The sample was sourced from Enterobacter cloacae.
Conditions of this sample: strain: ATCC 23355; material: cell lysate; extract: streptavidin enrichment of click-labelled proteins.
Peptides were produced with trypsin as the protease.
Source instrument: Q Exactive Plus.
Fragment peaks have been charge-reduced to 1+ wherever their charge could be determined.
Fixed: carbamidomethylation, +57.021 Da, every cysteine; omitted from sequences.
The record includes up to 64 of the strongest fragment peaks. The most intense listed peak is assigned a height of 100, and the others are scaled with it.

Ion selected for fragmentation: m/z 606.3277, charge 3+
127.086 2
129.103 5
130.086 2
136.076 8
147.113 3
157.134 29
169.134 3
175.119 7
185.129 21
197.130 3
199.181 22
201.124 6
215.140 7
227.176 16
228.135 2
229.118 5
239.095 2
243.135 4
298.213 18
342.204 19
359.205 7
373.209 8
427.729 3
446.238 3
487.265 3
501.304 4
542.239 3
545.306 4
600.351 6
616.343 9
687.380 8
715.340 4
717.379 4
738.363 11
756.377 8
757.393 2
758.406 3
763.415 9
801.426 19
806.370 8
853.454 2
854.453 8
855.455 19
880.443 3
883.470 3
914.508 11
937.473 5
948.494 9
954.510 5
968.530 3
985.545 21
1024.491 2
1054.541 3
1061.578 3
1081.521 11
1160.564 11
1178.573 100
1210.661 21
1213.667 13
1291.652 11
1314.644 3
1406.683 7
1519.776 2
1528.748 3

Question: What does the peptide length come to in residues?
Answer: 17 residues.

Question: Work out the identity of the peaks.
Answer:
129.103  y1-H2O
130.086  y1-NH3
136.076  imm Y
147.113  y1
157.134  a2
185.129  b2
199.181  IL-CO internal
201.124  ID-CO internal
227.176  IL internal
229.118  ID internal
298.213  b3
342.204  LID internal
373.209  y3
501.304  y4
717.379  y6
880.443  y7
937.473  y8
1024.491  y9
1081.521  y10
1160.564  y11-H2O
1178.573  y11
1291.652  y12
1406.683  y13
1519.776  y14

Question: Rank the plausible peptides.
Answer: AILIDLPGSGYSEKPEK
Probability correct: 99%